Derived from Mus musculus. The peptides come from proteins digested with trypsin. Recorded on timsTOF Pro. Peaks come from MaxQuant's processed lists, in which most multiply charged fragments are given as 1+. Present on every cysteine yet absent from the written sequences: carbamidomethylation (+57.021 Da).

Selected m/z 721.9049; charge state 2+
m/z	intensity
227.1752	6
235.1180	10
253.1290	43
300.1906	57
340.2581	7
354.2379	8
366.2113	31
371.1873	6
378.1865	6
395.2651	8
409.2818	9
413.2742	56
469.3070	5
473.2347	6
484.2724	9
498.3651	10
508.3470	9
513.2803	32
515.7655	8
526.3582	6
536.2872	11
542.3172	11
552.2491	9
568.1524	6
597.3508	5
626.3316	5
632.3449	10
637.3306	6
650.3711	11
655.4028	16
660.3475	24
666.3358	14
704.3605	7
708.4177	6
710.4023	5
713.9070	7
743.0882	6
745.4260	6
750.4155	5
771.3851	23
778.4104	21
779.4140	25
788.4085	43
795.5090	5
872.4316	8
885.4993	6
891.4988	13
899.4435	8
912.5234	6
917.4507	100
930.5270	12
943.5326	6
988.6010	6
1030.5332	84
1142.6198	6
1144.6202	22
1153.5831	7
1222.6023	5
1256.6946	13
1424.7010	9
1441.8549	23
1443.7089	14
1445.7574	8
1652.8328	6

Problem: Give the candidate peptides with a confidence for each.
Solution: {"SVLLLEQFFLPH": "99%"}

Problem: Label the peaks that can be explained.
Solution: 227.1752 int(LL) | 235.1180 y2-H2O | 253.1290 y2 | 300.1906 b3 | 340.2581 int(LLL) | 366.2113 y3 | 395.2651 b4-H2O | 413.2742 b4 | 484.2724 int(LLEQ) | 498.3651 a5 | 508.3470 b5-H2O | 513.2803 y4 | 515.7655 y8++ | 526.3582 b5 | 536.2872 int(QFFL) | 655.4028 b6 | 660.3475 y5 | 771.3851 y6-NH3 | 788.4085 y6 | 899.4435 y7-H2O | 912.5234 b8-H2O | 917.4507 y7 | 930.5270 b8 | 1030.5332 y8 | 1256.6946 y10

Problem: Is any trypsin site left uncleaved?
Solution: The peptide contains none.